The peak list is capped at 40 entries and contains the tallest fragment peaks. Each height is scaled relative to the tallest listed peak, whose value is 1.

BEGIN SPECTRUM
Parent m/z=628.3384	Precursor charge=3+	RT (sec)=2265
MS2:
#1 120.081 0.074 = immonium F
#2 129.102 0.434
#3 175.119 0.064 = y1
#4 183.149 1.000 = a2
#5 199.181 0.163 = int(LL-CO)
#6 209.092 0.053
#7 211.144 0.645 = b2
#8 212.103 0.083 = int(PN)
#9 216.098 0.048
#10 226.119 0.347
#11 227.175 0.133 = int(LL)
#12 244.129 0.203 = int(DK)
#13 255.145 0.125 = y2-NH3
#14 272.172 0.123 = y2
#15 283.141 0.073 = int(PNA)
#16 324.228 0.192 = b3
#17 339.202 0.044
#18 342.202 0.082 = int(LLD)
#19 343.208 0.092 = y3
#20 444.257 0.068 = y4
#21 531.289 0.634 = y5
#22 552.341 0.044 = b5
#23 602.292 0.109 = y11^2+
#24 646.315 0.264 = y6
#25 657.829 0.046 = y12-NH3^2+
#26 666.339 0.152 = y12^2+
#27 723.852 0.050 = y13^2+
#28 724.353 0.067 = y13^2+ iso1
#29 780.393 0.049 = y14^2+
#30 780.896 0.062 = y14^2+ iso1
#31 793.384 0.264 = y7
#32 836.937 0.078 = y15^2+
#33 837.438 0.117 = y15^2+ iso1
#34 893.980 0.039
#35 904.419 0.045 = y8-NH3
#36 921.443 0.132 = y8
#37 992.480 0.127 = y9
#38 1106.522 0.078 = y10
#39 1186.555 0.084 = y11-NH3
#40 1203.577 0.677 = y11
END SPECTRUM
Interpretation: PLLLDKPNAQFDSTAPR
Conf.: 99%
PTMs: none
Theoretical neutral mass: 1881.9949 Da
Mass error: -0.8 ppm
Bonds covered: 15 of 16
Protein: Galactosylgalactosylxylosylprotein 3-beta-glucuronosyltransferase 3 (B3GAT3, O94766)
Position in protein: 261-277
Observed mass: 1881.993 Da

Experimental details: The sample under study is from Homo sapiens. The peptide ions were fragmented by HCD.